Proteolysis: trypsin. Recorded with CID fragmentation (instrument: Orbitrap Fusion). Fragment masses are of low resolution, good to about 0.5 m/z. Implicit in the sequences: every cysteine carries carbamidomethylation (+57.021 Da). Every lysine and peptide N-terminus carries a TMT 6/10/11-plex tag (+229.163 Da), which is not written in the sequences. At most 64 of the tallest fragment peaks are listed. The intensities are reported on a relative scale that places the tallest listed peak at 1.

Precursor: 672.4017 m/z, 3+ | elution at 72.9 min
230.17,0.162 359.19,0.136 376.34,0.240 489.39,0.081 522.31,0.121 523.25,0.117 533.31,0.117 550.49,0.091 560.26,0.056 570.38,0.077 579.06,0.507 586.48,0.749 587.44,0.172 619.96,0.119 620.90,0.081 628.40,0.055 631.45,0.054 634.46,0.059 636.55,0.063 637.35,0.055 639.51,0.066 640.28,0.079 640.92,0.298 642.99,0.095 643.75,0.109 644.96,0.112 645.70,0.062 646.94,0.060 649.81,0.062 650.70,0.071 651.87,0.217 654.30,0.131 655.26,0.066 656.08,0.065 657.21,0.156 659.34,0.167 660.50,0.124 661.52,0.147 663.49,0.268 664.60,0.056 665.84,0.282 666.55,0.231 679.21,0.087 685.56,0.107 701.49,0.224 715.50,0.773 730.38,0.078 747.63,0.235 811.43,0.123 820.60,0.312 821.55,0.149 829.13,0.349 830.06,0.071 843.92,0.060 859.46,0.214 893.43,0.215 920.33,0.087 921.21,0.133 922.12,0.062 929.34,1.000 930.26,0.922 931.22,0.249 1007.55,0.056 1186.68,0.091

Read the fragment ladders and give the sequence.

Neutral mass 2014.183 Da (precursor m/z 672.4017, 3+).

The y series goes from the C-terminus, and its starting value is water plus a proton (19.018):
y1 376.34: +357.32 = K(+229.16)
y2 489.39: +113.05 = L/I
y3 586.48: +97.09 = P
y4 685.56: +99.08 = V
Beyond the last y ion, up to the whole peptide (MH+): 1329.63 = an unresolved gap

We read the b series from the N-terminus, starting from a proton (1.007):
b1 359.19: +358.18 = E with the terminal +229.16
b2 522.31: +163.12 = Y
b3 659.34: +137.03 = H
b4 730.38: +71.04 = A
b5 859.46: +129.08 = E

Joining the ladders at b 859.46 and y 685.56: 471.18 = a gap, perhaps K(+229.16) + N

Partial sequence: EYHAE[471.18 Da]VPLK. Read L as L or I.

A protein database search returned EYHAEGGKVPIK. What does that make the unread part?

Gap 471.18 -> GGK(tmt) (471.301)
Calculated mass 2014.182 Da; observed 2014.183 Da.

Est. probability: 0.99
Peak annotations: 359.19 b1, 376.34 y1, 489.39 y2, 522.31 b2, 550.49 y6 2+, 579.06 y7 2+, 586.48 y3, 587.44 y3 isotope, 631.45 a3, 634.46 y8-H2O 2+, 643.75 y8 2+, 659.34 b3, 665.84 b8 2+, 679.21 y9 2+, 685.56 y4, 715.50 b9 2+, 730.38 b4, 747.63 y10 2+, 820.60 b11 2+, 829.13 y11 2+, 859.46 b5